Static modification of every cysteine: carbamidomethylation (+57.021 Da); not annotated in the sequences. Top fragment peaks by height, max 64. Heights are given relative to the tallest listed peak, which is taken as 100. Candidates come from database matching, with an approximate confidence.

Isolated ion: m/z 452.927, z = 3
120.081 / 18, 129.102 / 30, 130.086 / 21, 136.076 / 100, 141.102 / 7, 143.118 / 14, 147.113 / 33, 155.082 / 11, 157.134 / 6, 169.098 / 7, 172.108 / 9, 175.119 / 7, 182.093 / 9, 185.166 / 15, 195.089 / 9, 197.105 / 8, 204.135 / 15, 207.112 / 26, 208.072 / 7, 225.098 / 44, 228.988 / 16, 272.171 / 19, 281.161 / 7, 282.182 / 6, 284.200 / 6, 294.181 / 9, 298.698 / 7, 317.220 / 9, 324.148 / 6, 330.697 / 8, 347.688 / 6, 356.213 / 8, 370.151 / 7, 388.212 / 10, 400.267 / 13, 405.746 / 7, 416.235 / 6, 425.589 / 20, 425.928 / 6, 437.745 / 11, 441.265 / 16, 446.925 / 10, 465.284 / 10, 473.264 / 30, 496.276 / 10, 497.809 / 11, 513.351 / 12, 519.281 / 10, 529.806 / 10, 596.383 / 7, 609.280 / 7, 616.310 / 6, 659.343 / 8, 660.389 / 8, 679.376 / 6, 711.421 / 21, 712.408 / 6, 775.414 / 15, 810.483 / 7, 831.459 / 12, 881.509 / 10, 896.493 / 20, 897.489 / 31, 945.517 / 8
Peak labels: y1 175.119, y2 272.171, y3 400.267, y4 513.351, y5 660.389, y5++ 330.697, y6 775.414, y6++ 388.212, y7++ 437.745, y8 945.517, y8++ 473.264, y9++ 529.806, y5-CH4SO++ 298.698, y6-CH4SO++ 356.213, y7-CH4SO 810.483, y7-CH4SO++ 405.746, y8-CH4SO++ 441.265, y9-CH4SO++ 497.809, b2-H2O 182.093, b3-H2O 281.161, b5-H2O 465.284, b7-H2O 679.376, a2 172.108, parent-H2O+++ 446.925
Assignment: QAVIAVDM(ox)IKPR
Match confidence: almost certain
Alternatives: nothing close
PTMs: oxidation on M8; Elemental formula: C59H105N17O17S; Calculated monoisotopic mass: 1355.7595 Da; Matched intensity: 29%; Bonds covered: 9 of 11; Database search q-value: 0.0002; Measured neutral mass: 1355.759 Da

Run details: Recorded for this sample: organism: Metallosphaera javensis and Candidatus Micrarchaeota ARM-1; material: whole cells; treatment: co-culture with symbiont ARM-1. Digestion of the proteins employed trypsin. Instrument: Orbitrap Exploris 480, HCD.